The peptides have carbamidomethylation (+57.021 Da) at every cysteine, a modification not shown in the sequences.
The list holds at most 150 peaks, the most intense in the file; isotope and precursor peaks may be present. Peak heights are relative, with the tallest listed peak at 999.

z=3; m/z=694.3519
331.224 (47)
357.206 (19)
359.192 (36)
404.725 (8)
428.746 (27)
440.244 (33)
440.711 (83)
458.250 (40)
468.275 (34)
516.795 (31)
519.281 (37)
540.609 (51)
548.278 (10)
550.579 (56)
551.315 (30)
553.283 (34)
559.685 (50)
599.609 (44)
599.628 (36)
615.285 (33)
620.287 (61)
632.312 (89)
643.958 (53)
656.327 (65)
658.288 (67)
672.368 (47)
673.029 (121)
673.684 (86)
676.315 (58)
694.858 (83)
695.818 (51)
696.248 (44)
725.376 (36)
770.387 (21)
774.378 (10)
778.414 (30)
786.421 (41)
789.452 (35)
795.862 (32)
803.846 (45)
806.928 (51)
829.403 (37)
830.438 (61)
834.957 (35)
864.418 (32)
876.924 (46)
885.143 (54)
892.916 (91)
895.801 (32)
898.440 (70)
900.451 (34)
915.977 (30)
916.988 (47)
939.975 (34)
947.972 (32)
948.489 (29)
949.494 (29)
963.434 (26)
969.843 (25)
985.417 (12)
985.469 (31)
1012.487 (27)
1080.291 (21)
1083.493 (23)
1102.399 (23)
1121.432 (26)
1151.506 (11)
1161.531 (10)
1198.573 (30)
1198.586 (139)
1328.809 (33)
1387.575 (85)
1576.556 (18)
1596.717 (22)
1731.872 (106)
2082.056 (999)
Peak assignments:
m/z 1198.586: y11
m/z 1731.872: y16-CH4SO
m/z 898.440: y16 2+
m/z 656.327: y12 2+
m/z 359.192: y3
m/z 947.972: y17 2+
m/z 985.469: y9
m/z 915.977: y17-CH4SO 2+
m/z 770.387: b7
Peptide: SVVLM[Oxidation]SHLGRPDGIPM[Oxidation]PDK, 0.90
Formula: C89H149N25O28S2
Precursor error: -5.1 ppm
Share of listed intensity explained: 13%
Organism: Mus musculus
Measured neutral mass: 2080.034 Da
Order taken from the database: S1-V2, L4-H7, G9-R10, P11-M16, P17-K19

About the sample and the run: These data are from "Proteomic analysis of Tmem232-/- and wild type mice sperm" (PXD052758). The analysed material came from Mus musculus. Recorded for this sample: material: sperm from caudal epididymis; time: 8 weeks old; multiplexed genotypes: Tmem232 knockout and wild type. The proteins had been digested by trypsin. Instrument of acquisition: timsTOF Pro. Processing: isotope clusters collapsed and converted to charge 1; other peaks left as measured.